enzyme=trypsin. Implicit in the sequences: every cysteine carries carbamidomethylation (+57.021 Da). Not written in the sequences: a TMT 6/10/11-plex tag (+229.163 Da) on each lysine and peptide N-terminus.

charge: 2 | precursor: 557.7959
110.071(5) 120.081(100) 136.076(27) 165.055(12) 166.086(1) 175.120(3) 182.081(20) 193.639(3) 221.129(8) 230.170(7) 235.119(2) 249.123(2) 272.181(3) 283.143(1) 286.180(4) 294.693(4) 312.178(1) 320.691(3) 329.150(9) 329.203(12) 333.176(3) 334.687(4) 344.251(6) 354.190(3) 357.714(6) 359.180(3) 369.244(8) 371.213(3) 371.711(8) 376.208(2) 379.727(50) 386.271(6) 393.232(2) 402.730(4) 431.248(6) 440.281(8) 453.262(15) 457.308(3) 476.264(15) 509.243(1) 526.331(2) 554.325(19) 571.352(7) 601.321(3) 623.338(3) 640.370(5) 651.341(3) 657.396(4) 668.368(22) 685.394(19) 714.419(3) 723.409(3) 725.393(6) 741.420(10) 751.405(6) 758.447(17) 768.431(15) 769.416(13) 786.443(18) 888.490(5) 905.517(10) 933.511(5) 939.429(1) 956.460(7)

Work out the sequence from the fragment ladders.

Taking the precursor at m/z 557.7959 with its charge of 2+, we get a neutral mass of 1113.577 Da.

Reading from the N-terminal end, the b series starts at a proton (1.007):
b1 386.271: +385.264 = R with the terminal +229.16
b2 457.308: +71.037 = A
b3 571.352: +114.044 = N
b4 685.394: +114.042 = N
b5 786.443: +101.049 = T
b6 933.511: +147.068 = F
From the final b ion to the whole peptide (MH+ minus water): 163.06 = Y

RANNTFY is the matched peptide, and its calculated mass is 1113.577 Da.

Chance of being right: 99%
Labelled peaks: 182.081: y1 +Y, 329.150: y2 +F, 386.271: b1 +R, 457.308: b2 +A, 571.352: b3 +N, 685.394: b4 +N, 786.443: b5 +T, 933.511: b6 +F, 440.281: b2-NH3, 554.325: b3-NH3, 668.368: b4-NH3, 334.687: b4-NH3++, 768.431: b5-H2O, 769.416: b5-NH3, 657.396: a4, 758.447: a5, 905.517: a6, 221.129: int. TF-CO, 249.123: int. TF, 120.081: imm. F, 136.076: imm. Y, 230.170: intact tag